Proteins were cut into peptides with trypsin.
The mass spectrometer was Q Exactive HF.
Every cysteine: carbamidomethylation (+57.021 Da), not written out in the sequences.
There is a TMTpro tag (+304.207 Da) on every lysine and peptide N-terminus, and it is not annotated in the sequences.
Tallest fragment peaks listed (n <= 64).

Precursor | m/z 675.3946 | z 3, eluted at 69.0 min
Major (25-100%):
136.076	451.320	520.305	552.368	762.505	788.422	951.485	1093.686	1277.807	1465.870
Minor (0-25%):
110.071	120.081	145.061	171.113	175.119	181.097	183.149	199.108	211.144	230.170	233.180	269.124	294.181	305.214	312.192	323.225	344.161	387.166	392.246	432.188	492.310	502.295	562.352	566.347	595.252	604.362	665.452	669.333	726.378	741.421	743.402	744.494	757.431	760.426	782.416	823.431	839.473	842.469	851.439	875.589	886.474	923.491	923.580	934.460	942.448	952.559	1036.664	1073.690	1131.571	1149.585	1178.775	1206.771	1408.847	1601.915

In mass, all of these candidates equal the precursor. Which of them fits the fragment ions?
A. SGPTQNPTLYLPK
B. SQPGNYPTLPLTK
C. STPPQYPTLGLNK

It is B, SQPGNYPTLPLTK. Ion matches (b and y): 2 for A, 11 for B and 2 for C.

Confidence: 99%
Annotation: 136.076 (immonium Y); 171.113 (PT-CO internal); 181.097 (PT-H2O internal); 183.149 (LP-CO internal); 199.108 (PT internal); 211.144 (LP internal); 269.124 (PGN internal); 294.181 (PTL-H2O internal); 305.214 (tag ion); 312.192 (PTL internal); 392.246 (b1); 432.188 (PGNY internal); 451.320 (y1); 492.310 (a2); 502.295 (b2-H2O); 520.305 (b2); 552.368 (y2); 665.452 (y3); 744.494 (y4-H2O); 760.426 (a5); 762.505 (y4); 788.422 (b5); 875.589 (y5); 923.491 (a6); 934.460 (b6-NH3); 951.485 (b6); 1073.690 (y7); 1131.571 (b8-H2O); 1149.585 (b8)